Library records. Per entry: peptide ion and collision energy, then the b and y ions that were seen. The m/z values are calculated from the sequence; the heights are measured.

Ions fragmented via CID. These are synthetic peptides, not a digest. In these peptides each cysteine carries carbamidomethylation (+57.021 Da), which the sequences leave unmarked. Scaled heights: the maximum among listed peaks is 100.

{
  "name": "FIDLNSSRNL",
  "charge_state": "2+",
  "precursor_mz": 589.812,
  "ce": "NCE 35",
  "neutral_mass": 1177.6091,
  "peak_mz": [1047.522, 1031.548, 933.479, 918.464, 803.437, 777.378, 690.353, 603.314, 576.310, 524.265, 516.278, 489.278, 467.243, 459.736, 402.246, 376.187, 261.160, 246.145],
  "intensity": [4, 5, 32, 100, 23, 3, 73, 10, 34, 45, 8, 44, 4, 4, 10, 41, 27, 9],
  "assignment": ["b9", "y9", "b8", "y8", "y7", "b7", "y6", "b5", "y5", "b9^2", "y9^2", "y4", "b8^2", "y8^2", "y3", "b3", "b2", "y2"]
}

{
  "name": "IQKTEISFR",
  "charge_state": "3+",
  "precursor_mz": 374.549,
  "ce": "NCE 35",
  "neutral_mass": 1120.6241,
  "peak_mz": [752.394, 651.346, 600.335, 522.303, 504.777, 474.263, 471.293, 440.748, 409.219, 400.729, 357.213, 326.177, 322.187, 300.671, 261.655, 242.150, 205.113, 175.119],
  "intensity": [7, 2, 9, 18, 79, 2, 4, 100, 61, 2, 46, 4, 12, 9, 16, 18, 5, 40],
  "assignment": ["y6", "y5", "b5", "y4", "y8^2", "b8^2", "b4", "y7^2", "y3", "b7^2", "b6^2", "y5^2", "y2", "b5^2", "y4^2", "b2", "y3^2", "y1"]
}

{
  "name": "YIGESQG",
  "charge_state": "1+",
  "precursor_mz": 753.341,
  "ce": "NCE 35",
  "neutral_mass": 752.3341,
  "peak_mz": [678.309, 590.278, 550.251, 477.194, 463.219, 420.173, 334.176, 291.130, 277.155],
  "intensity": [100, 8, 39, 52, 58, 4, 8, 19, 16],
  "assignment": ["b6", "y6", "b5", "y5", "b4", "y4", "b3", "y3", "b2"]
}

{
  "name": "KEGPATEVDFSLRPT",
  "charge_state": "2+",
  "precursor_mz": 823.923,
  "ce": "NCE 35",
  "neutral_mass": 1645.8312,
  "peak_mz": [1518.743, 1430.727, 1389.701, 1332.679, 1274.626, 1235.627, 1164.589, 1161.542, 1074.510, 1063.542, 934.499, 927.442, 835.431, 812.415, 764.394, 759.875, 720.404, 715.867, 713.346, 695.354, 666.843, 618.317, 584.304, 582.798, 581.275, 573.336, 537.759, 532.275, 486.303, 483.256, 412.219, 373.219, 357.177, 315.166, 258.145],
  "intensity": [15, 6, 41, 17, 5, 7, 33, 4, 7, 33, 43, 67, 29, 7, 42, 9, 100, 52, 24, 12, 7, 3, 6, 3, 3, 19, 3, 1, 7, 5, 3, 6, 2, 3, 2],
  "assignment": ["y14", "b13", "y13", "y12", "b12", "y11", "y10", "b11", "b10", "y9", "y8", "b9", "y7", "b8", "b14^2", "y14^2", "y6", "b13^2", "b7", "y13^2", "y12^2", "y11^2", "b6", "y10^2", "b11^2", "y5", "b10^2", "y9^2", "y4", "b5", "b4", "y3", "b7^2", "b3", "b2"]
}

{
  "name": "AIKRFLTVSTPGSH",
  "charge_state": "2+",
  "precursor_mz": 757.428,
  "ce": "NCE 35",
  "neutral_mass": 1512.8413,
  "peak_mz": [1358.779, 1329.727, 1271.747, 1201.632, 1117.673, 1045.531, 1016.625, 929.593, 898.463, 830.525, 785.379, 729.477, 721.909, 684.331, 679.893, 665.367, 636.377, 616.393, 607.866, 601.320, 585.263, 559.340, 498.231, 469.325, 397.183, 300.130, 243.109],
  "intensity": [30, 1, 9, 4, 96, 7, 16, 74, 3, 6, 14, 32, 10, 10, 14, 10, 3, 4, 1, 3, 29, 3, 17, 4, 100, 4, 4],
  "assignment": ["b13", "y12", "b12", "y11", "b10", "y10", "b9", "b8", "y9", "b7", "y8", "b6", "y13^2", "y7", "b13^2", "y12^2", "b12^2", "b5", "b11^2", "y11^2", "y6", "b10^2", "y5", "b4", "y4", "y3", "y2"]
}

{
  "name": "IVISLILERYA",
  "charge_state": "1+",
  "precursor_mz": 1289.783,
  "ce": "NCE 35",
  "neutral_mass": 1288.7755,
  "peak_mz": [1200.735, 1176.699, 1077.630, 1037.672, 964.546, 881.571, 877.514, 764.430, 752.528, 651.346, 639.444, 538.262, 526.360, 413.276, 409.219],
  "intensity": [100, 3, 4, 95, 7, 7, 7, 6, 6, 11, 17, 10, 19, 5, 27],
  "assignment": ["b10", "y10", "y9", "b9", "y8", "b8", "y7", "y6", "b7", "y5", "b6", "y4", "b5", "b4", "y3"]
}

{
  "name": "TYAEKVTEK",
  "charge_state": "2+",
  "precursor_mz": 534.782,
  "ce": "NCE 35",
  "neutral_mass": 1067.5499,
  "peak_mz": [967.509, 922.452, 804.446, 793.409, 733.409, 692.361, 604.366, 593.293, 484.258, 476.271, 465.198, 402.727, 377.203, 336.155, 276.155, 265.118],
  "intensity": [1, 9, 100, 3, 20, 7, 18, 2, 25, 11, 5, 33, 9, 8, 2, 23],
  "assignment": ["y8", "b8", "y7", "b7", "y6", "b6", "y5", "b5", "y8^2", "y4", "b4", "y7^2", "y3", "b3", "y2", "b2"]
}

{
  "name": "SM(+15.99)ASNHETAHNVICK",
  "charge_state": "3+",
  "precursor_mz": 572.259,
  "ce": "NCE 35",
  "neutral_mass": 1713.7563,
  "peak_mz": [945.373, 942.483, 841.435, 814.369, 784.833, 773.288, 770.398, 740.852, 705.333, 704.817, 661.817, 648.275, 644.246, 633.339, 604.796, 598.741, 541.720, 536.266, 519.296, 507.187, 473.190, 471.745, 421.221, 420.228, 385.703, 307.143, 306.112, 235.075],
  "intensity": [3, 2, 2, 2, 7, 3, 4, 100, 24, 2, 6, 5, 2, 7, 7, 5, 10, 9, 6, 2, 1, 6, 2, 4, 5, 5, 2, 13],
  "assignment": ["b9", "y8", "y7", "y14^2", "b14^2", "b7", "y6", "y13^2", "y12^2", "b13^2", "y11^2", "b12^2", "b6", "y5", "y10^2", "b11^2", "b10^2", "y9^2", "y4", "b5", "b9^2", "y8^2", "y7^2", "y3", "y6^2", "y2", "b3", "b2"]
}

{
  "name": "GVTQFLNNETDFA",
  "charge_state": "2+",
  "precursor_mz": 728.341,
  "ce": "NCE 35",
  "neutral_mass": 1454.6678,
  "peak_mz": [1219.559, 1104.532, 1070.479, 1003.484, 923.411, 874.442, 810.326, 760.399, 696.284, 646.356, 582.241, 533.272, 453.198, 386.203, 352.150, 237.123],
  "intensity": [100, 17, 11, 25, 25, 8, 39, 14, 31, 42, 14, 22, 11, 8, 8, 8],
  "assignment": ["b11", "b10", "y9", "b9", "y8", "b8", "y7", "b7", "y6", "b6", "y5", "b5", "y4", "b4", "y3", "y2"]
}

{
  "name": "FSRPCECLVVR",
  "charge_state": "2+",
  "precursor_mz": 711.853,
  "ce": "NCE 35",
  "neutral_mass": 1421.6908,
  "peak_mz": [1248.586, 1149.518, 1050.450, 1032.496, 937.365, 935.444, 777.335, 775.413, 648.292, 646.370, 638.318, 624.797, 594.802, 575.263, 525.728, 516.752, 488.262, 486.340, 469.186, 468.225, 391.209, 389.171, 388.210, 373.256, 274.187, 235.108],
  "intensity": [24, 19, 12, 100, 5, 5, 22, 8, 12, 26, 8, 4, 10, 10, 6, 19, 1, 8, 5, 3, 22, 1, 1, 6, 3, 1],
  "assignment": ["b10", "b9", "b8", "y8", "b7", "y7", "b6", "y6", "b5", "y5", "y10^2", "b10^2", "y9^2", "b9^2", "b8^2", "y8^2", "b4", "y4", "b7^2", "y7^2", "b3", "b6^2", "y6^2", "y3", "y2", "b2"]
}

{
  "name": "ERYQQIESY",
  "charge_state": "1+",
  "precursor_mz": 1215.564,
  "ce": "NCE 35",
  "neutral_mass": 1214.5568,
  "peak_mz": [1086.521, 1034.490, 947.458, 930.420, 818.416, 767.357, 705.331, 639.298, 577.273, 449.214],
  "intensity": [100, 34, 78, 9, 13, 2, 9, 2, 5, 2],
  "assignment": ["y8", "b8", "b7", "y7", "b6", "y6", "b5", "y5", "b4", "b3"]
}

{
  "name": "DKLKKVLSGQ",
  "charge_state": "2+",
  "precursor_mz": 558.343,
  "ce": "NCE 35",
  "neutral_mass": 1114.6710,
  "peak_mz": [969.609, 912.588, 872.556, 825.556, 759.472, 712.472, 631.377, 613.403, 503.282, 500.829, 485.308, 456.797, 436.782, 413.281, 404.214, 357.213, 291.130, 244.129, 204.098],
  "intensity": [9, 6, 34, 17, 33, 9, 24, 6, 6, 100, 15, 5, 5, 1, 7, 12, 7, 8, 5],
  "assignment": ["b9", "b8", "y8", "b7", "y7", "b6", "y6", "b5", "y5", "y9^2", "b4", "b8^2", "y8^2", "b7^2", "y4", "b3", "y3", "b2", "y2"]
}